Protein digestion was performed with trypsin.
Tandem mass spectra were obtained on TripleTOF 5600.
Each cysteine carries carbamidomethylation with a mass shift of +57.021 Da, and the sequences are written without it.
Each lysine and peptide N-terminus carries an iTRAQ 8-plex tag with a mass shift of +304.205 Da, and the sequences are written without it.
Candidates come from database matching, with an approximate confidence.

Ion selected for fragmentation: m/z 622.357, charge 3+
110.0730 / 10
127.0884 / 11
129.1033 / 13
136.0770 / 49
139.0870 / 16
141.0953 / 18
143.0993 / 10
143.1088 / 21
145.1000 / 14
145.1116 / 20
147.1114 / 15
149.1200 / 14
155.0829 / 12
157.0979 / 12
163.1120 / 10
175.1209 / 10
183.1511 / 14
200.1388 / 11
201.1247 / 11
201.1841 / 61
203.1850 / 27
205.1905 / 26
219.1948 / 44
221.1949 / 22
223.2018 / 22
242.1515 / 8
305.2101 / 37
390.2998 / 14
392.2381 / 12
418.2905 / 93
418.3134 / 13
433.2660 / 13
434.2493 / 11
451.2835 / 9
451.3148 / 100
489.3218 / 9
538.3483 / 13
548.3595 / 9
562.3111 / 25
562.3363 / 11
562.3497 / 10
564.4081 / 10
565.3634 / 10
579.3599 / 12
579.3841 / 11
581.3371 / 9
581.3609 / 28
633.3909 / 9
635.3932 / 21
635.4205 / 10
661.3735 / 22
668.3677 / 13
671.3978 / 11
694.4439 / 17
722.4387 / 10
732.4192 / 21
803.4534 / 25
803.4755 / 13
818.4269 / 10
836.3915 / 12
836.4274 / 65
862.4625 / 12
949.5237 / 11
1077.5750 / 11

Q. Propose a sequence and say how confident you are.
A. IYISNTFSPSK
Match confidence: 0.99

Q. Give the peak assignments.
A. Imm-Y = 136.08, whole tag = 305.21, a1 = 390.30, b1 = 418.29, y1 = 451.31, y2 = 538.35, b2 = 581.36, y3 = 635.39, b3 = 694.44, y4 = 722.44

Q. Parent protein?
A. DM2 domain-containing protein (SMARCD2, A0ABI7XD30), residues 159 to 169.

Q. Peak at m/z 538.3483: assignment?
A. Peak at m/z 538.3483, assigned y2: the last 2 residues (SK), charge 1+.

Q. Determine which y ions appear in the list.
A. y1, y2, y3 and y4.